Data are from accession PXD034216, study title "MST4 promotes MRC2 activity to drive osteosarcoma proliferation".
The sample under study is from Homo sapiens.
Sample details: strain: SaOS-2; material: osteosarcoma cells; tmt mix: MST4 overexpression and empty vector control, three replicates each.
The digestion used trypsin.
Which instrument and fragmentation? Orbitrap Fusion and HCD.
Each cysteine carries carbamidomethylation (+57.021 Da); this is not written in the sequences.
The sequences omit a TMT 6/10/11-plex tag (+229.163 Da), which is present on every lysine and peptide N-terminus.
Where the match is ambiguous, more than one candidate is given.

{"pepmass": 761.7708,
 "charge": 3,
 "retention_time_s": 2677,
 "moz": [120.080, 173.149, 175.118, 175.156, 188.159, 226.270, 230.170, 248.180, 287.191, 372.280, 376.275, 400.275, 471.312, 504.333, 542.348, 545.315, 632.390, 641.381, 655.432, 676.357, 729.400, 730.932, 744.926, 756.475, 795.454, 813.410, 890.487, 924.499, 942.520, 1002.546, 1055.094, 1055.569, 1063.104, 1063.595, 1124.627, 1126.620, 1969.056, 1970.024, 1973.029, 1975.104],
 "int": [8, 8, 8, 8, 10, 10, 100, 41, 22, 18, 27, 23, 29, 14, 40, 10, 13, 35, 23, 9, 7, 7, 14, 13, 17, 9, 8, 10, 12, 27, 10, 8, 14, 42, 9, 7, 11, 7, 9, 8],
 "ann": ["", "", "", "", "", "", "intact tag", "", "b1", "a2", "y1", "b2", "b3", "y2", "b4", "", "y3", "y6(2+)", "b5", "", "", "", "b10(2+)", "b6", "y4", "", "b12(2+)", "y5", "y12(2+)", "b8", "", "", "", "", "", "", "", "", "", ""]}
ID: GLAAITMDKEYQQK
Estimated probability: 99%
Mods: only the fixed ones
Molecular formula: C93[13C]12H174N21[15N]3O29S
Monoisotopic mass: 2282.2913 Da
Error: -0.3 ppm
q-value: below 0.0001
Protein match: Intermembrane lipid transfer protein VPS13C (VPS13C, Q709C8)
Residues: 3488-3501
Organism: Homo sapiens
Measured neutral mass: 2282.291 Da